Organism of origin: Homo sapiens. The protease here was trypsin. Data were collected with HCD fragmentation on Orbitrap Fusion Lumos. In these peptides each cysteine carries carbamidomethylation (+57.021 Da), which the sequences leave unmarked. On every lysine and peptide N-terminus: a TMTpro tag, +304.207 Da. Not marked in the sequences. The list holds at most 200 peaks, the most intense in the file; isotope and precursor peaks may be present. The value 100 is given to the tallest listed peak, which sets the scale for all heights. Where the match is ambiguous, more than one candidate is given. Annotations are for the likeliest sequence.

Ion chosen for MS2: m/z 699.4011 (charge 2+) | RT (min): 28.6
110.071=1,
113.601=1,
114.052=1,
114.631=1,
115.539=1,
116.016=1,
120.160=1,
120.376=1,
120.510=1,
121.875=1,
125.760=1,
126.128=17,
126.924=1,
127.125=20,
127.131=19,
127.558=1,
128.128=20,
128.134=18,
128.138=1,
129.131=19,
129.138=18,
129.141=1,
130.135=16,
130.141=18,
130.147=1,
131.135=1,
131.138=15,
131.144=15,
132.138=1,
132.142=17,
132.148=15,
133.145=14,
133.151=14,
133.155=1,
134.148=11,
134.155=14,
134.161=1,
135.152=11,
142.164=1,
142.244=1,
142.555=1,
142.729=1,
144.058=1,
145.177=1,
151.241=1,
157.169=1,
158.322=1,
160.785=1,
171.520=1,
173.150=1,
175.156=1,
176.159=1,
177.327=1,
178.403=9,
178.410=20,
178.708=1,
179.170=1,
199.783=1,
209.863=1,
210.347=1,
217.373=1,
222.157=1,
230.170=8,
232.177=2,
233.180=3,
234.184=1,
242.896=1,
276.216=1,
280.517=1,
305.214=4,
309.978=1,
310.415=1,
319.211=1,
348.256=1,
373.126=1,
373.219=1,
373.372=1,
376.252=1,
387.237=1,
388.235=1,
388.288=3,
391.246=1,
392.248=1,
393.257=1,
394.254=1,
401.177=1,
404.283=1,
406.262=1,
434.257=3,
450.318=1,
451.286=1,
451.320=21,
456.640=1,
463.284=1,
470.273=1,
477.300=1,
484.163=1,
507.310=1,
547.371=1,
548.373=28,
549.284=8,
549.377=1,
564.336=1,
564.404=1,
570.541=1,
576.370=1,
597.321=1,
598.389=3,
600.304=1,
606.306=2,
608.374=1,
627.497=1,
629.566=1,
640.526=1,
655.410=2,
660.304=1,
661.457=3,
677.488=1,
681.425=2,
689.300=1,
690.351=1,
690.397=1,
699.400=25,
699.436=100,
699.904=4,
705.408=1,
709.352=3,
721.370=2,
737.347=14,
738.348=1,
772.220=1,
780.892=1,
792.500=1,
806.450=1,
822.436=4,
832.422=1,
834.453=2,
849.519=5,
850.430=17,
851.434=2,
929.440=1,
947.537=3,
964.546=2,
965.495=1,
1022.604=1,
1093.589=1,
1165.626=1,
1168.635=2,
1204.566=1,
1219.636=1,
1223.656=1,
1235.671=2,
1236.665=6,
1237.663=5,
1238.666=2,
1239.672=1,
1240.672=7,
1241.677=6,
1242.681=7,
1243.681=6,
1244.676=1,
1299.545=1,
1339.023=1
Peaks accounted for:
mz,ion
451.320,y1 +K
548.373,y2 +P
661.457,y3 +L
792.500,y4 +M
849.519,y5 +G
964.546,y6 +D
434.257,b1 +E
549.284,b2 +D
606.306,b3 +G
737.347,b4 +M
850.430,b5 +L
388.235,y4-NH3++
832.422,b5-H2O
406.262,a1
709.352,a4
822.436,a5
690.397,p-H2O++
699.400,p++
305.214,whole tag
126.128,reporter
127.125,reporter
127.131,reporter
128.128,reporter
128.134,reporter
128.138,reporter
129.131,reporter
129.138,reporter
129.141,reporter
130.135,reporter
130.141,reporter
130.147,reporter
131.135,reporter
131.138,reporter
131.144,reporter
132.138,reporter
132.142,reporter
132.148,reporter
133.145,reporter
133.151,reporter
133.155,reporter
134.148,reporter
134.155,reporter
134.161,reporter
135.152,reporter
549.377,y2 iso1
699.904,p++ iso1
738.348,b4 iso1
851.434,b5 iso1
Top candidate: EDGMLPK
ID confidence: 99%
Next best: none close
Modifications: only the fixed ones
Monoisotopic mass: 1396.7881 Da
Mass error: -0.3 ppm
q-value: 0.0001
Species: Homo sapiens
Precursor neutral mass: 1396.788 Da
Order not shown by the fragments: none